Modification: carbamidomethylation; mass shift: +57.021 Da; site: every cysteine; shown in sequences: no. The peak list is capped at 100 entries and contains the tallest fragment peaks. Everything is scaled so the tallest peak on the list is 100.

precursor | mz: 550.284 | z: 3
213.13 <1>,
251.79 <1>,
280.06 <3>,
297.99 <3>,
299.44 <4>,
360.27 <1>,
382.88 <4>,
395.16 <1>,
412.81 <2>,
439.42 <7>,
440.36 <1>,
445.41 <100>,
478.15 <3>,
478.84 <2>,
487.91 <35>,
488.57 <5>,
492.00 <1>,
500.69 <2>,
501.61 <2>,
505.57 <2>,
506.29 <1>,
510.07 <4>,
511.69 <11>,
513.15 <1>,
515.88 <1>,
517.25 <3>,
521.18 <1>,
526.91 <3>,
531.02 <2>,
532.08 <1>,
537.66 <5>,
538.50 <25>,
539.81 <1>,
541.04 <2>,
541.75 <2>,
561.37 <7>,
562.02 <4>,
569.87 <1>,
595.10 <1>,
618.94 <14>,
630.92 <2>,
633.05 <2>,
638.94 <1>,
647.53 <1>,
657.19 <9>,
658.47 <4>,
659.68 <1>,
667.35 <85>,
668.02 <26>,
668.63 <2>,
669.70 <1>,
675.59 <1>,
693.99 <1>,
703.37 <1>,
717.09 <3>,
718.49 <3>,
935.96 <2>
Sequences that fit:
1) ESVPDFPLS(ph)PPKKK (0.99)
Modifications: phosphorylation on S9
Cleavages seen: 7 of 13
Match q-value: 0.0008
Protein: Stathmin (Stmn1, P54227)
Position in protein: 30-43
Taxon: Mus musculus
Neutral mass: 1647.830 Da
Peak annotations:
299.44: y5++
382.88: y6++
445.41: y11+++
487.91: y8++
561.37: y9++
618.94: y10++
657.19: b6-H2O
667.35: y11++
717.09: y12++

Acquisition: This sample is of Mus musculus origin. The study asks whether chitinase-like protein 3 (CHIL3), secreted by endothelial colony-forming cells, acts as a niche factor for neural stem cells. Mouse secondary neurospheres were cultured with recombinant CHIL3 or with control medium plus FGF-2 and EGF for 3 or 7 days, and their phosphoproteomes were compared by label-free nanoLC-MS/MS. Conditions of this sample: material: secondary neurospheres (neural stem cells). The peptides result from digestion with trypsin. Spectrometer: LTQ Orbitrap. Fragment m/z values are accurate only to about 0.5.